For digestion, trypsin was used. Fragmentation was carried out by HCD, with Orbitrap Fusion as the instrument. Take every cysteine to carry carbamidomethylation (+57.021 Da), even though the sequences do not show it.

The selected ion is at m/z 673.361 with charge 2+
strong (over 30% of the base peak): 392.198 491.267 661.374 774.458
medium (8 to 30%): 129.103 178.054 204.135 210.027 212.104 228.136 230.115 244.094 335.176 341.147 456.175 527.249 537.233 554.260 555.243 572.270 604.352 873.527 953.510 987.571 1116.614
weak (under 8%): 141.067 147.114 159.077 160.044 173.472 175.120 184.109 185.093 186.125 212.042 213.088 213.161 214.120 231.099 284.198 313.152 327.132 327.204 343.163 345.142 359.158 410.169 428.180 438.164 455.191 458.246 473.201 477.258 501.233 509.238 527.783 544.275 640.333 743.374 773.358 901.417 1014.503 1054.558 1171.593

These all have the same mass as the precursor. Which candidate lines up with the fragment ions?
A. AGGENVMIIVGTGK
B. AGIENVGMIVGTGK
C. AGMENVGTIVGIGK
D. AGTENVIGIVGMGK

Best fit: D
The number of matched b and y ions is 2 for A, 2 for B, 2 for C and 15 for D.

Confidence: firm, 99%
Peak identities: 774.458 -> y(8); 661.374 -> y(7); 392.198 -> y(4); 491.267 -> y(5); 987.571 -> y(10); 873.527 -> y(9); 204.135 -> y(2); 456.175 -> b(5)-NH3; 572.270 -> b(6); 341.147 -> b(4)-H2O; 555.243 -> b(6)-NH3; 129.103 -> y(1)-H2O; 1116.614 -> y(11); 212.104 -> b(3)-H2O; 230.115 -> b(3); 335.176 -> y(3); 554.260 -> b(6)-H2O; 604.352 -> y(6); 244.094 -> int(EN); 186.125 -> y(2)-H2O; 455.191 -> b(5)-H2O; 284.198 -> int(IGI); 327.204 -> int(NVI); 213.088 -> int(TE-H2O); 345.142 -> int(TEN); 214.120 -> int(NV); 473.201 -> b(5); 231.099 -> int(TE); 327.132 -> int(TEN-H2O); 147.114 -> y(1); 141.067 -> int(GT-H2O); 544.275 -> a(6); 343.163 -> int(ENV); 159.077 -> int(GT); 359.158 -> b(4); 213.161 -> int(VI)